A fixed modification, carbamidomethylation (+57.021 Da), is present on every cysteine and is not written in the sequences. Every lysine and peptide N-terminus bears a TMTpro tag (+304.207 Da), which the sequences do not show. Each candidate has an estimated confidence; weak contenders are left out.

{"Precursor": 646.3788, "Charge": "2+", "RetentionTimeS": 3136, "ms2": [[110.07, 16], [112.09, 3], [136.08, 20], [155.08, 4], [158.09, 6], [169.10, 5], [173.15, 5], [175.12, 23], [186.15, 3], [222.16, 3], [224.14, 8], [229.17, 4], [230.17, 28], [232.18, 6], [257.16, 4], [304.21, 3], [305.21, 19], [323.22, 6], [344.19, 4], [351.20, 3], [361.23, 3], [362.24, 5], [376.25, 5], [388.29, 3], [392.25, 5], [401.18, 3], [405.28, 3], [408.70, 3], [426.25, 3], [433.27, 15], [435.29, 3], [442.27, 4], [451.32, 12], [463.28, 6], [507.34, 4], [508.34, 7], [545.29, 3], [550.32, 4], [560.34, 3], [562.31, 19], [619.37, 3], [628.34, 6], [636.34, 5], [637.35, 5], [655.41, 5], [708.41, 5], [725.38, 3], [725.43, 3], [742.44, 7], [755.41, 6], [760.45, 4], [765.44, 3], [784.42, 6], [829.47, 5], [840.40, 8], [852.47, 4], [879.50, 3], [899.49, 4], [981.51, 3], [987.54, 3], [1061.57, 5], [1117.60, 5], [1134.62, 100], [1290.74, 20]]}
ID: GTSSFGK
Confidence in the match: 90%
Next best: none found
Mods: only the fixed ones
Molecular formula: C45[13C]14H96N10[15N]4O17
Calculated mass: 1290.7429 Da
Error: +0.1 ppm
Share of listed intensity explained: 17%
Backbone bonds with an ion: 6 of 6
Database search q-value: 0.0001
Marked peaks:
tag ion 305.21
b1 362.24
a2 435.29
y1 451.32
b2 463.28
y2 508.34
b3 550.32
b4 637.35
y3 655.41
y4 742.44
b5 784.42
y5 829.47

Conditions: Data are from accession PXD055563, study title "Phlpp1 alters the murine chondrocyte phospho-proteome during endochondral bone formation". Origin (species): Mus musculus. Proteolysis: trypsin. Mass spectrometer: Orbitrap Fusion Lumos.